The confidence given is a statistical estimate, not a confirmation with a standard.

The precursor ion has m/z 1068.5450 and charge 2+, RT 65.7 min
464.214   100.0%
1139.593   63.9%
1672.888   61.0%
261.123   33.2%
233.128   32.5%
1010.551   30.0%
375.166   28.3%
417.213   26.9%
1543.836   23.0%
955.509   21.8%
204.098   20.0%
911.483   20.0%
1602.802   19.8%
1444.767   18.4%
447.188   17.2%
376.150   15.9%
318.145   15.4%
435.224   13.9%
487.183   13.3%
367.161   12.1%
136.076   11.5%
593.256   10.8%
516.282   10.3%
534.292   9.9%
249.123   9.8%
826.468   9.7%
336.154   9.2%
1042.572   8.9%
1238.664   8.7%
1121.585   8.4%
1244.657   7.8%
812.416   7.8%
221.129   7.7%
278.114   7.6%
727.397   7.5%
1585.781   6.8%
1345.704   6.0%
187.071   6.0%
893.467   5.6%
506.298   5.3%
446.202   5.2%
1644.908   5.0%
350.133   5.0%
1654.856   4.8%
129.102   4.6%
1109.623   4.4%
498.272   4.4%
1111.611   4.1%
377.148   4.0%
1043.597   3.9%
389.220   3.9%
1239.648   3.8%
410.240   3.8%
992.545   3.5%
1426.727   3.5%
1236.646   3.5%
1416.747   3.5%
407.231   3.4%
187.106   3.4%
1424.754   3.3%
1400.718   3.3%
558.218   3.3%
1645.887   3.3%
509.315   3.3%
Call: TFSVVPSPKVSDTVVEPYNA
Confidence: confident
Chemical formula: C97H150N22O32; Monoisotopic mass: 2135.0787 Da; Bond coverage: 11 of 19; Stretches of unproven order: T1-F2, P6-D12, N19-A20
Peak assignments:
464.214   100.0% (y_4)
1139.593   63.9% (?)
1672.888   61.0% (b_16)
261.123   33.2% (internal PY)
233.128   32.5% (internal PY-CO)
1010.551   30.0% (?)
375.166   28.3% (internal PYN)
417.213   26.9% (b_4-H2O)
1543.836   23.0% (b_15)
955.509   21.8% (?)
204.098   20.0% (y_2)
911.483   20.0% (?)
1602.802   19.8% (y_15)
1444.767   18.4% (b_14)
447.188   17.2% (y_4-NH3)
376.150   15.9% (?)
318.145   15.4% (b_3-H2O)
435.224   13.9% (b_4)
487.183   13.3% (?)
367.161   12.1% (y_3)
136.076   11.5% (imm(Y))
593.256   10.8% (y_5)
516.282   10.3% (b_5-H2O)
534.292   9.9% (b_5)
249.123   9.8% (b_2)
826.468   9.7% (?)
336.154   9.2% (b_3)
1042.572   8.9% (?)
1238.664   8.7% (?)
1121.585   8.4% (?)
1244.657   7.8% (b_12)
812.416   7.8% (?)
221.129   7.7% (a_2)
278.114   7.6% (internal YN)
727.397   7.5% (?)
1585.781   6.8% (y_15-NH3)
1345.704   6.0% (b_13)
187.071   6.0% (y_2-NH3)
893.467   5.6% (?)
506.298   5.3% (a_5)
446.202   5.2% (y_4-H2O)
1644.908   5.0% (?)
350.133   5.0% (y_3-NH3)
1654.856   4.8% (b_16-H2O)
129.102   4.6% (?)
1109.623   4.4% (?)
498.272   4.4% (?)
1111.611   4.1% (b_11-H2O)
377.148   4.0% (?)
1043.597   3.9% (?)
389.220   3.9% (?)
1239.648   3.8% (?)
410.240   3.8% (internal PSPK)
992.545   3.5% (?)
1426.727   3.5% (?)
1236.646   3.5% (?)
1416.747   3.5% (?)
407.231   3.4% (a_4)
187.106   3.4% (internal SV)
1424.754   3.3% (?)
1400.718   3.3% (y_13-H2O)
558.218   3.3% (?)
1645.887   3.3% (?)
509.315   3.3% (?)

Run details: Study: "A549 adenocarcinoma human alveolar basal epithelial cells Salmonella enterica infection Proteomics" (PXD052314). Species in the dataset: Escherichia coli and Homo sapiens. Sample conditions: strain: A549; material: cells. Enzyme field: none; sample not digested. Data were collected with HCD fragmentation on Orbitrap Exploris 480.